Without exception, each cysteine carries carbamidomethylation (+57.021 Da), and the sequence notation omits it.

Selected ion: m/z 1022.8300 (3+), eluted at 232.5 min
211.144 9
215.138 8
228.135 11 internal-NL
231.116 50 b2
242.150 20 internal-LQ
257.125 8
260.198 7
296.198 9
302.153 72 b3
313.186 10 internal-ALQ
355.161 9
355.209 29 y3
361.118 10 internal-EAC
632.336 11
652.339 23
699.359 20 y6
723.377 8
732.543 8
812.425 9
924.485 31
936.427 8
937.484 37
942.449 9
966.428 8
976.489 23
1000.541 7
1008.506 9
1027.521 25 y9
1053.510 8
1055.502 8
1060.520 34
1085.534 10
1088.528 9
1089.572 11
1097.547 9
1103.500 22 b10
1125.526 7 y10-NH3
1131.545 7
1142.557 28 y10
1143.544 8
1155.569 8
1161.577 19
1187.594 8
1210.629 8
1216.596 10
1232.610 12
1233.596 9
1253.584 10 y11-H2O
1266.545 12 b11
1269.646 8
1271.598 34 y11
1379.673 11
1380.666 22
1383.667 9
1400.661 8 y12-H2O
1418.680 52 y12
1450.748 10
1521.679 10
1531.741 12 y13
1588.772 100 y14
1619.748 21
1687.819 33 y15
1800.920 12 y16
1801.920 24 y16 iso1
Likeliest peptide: VMALQEACEAYLVGLFEDTNLCAIHAK (prob. 99%)
PTMs: only the fixed ones
Monoisotopic mass: 3065.4661 Da
Precursor mass error: +0.7 ppm
Bonds covered: 13 of 26
Species: Homo sapiens
Order not fixed by the main ion series: V1-M2, L4-A10, T19-L21, C22-I24, H25-K27

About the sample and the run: The origin of the sample is Homo sapiens. Spectra were acquired by HCD fragmentation.